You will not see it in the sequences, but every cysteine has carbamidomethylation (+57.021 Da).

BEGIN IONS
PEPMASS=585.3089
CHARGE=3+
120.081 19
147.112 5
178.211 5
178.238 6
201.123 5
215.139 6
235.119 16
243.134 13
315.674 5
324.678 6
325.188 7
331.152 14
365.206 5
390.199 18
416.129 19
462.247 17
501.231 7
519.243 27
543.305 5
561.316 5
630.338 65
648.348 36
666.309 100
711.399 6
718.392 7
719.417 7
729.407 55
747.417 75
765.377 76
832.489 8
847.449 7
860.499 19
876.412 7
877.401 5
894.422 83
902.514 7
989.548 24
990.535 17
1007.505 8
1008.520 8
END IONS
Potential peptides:
  HPNIVSVLEVFENEK | secure, 99%
Mods: none
Intensity explained: 89%
Backbone bonds with an ion: 11 of 14
Observed mass: 1752.905 Da
Order taken from the database: H1-P2, N3-I4, N13-E14
Fragment matches: 666.309 = y5; 894.422 = y7; 765.377 = y6; 747.417 = b7; 630.338 = b6-H2O; 729.407 = b7-H2O; 648.348 = b6; 519.243 = y4; 989.548 = b9; 860.499 = b8; 120.081 = imm(F); 390.199 = y3; 462.247 = b4; 235.119 = b2; 331.152 = b3-H2O; 243.134 = int LE; 1007.505 = y8; 876.412 = y7-H2O; 719.417 = a7; 325.188 = int PNI; 501.231 = y4-H2O; 215.139 = int LE-CO; 324.678 = b6^2; 561.316 = b5; 365.206 = b7-H2O^2; 315.674 = b6-H2O^2; 543.305 = b5-H2O; 877.401 = y7-NH3; 147.112 = y1

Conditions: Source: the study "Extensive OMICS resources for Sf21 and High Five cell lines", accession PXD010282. The study covers Spodoptera frugiperda and Trichoplusia ni. Recorded for this sample: strain: High Five; material: cells; extract: tryptic peptides, high pH reversed-phase prefractionated; method: MaxQuant Andromeda peak list, HCD FTMS. The digestion used trypsin. These are deconvoluted peaks, so an ion of higher charge, the precursor included, can appear at its 1+ m/z.